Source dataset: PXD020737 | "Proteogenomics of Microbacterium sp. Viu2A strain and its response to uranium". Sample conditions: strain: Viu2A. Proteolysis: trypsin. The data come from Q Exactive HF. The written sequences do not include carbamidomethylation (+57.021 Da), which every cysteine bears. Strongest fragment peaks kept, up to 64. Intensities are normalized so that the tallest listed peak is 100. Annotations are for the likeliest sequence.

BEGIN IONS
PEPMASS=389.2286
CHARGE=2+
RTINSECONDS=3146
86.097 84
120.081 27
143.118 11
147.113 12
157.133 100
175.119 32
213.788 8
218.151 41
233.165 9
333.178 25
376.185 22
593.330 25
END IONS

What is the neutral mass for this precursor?
The neutral mass is 776.443 Da, from (m/z − 1.00728) × 2.

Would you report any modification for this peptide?
No modification to report.

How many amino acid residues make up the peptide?
A total of 7 residues.

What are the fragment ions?
imm(L/I) = 86.10; imm(F) = 120.08; y1 = 147.11; a2 = 157.13; y2 = 218.15; y3 = 333.18; int(FLD) = 376.19; y5 = 593.33

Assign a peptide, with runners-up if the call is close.
AIFLDAK, 0.99

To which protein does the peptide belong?
Ribosome-binding ATPase YchF (ychF, A0AAD3X3V4, Microbacterium maritypicum), residues 227 to 233.

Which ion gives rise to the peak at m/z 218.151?
The ion y2 gives the peak at m/z 218.151; it corresponds to the last 2 residues (AK), charge 1+.

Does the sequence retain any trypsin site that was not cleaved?
There are none.

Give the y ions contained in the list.
y1, y2, y3 and y5.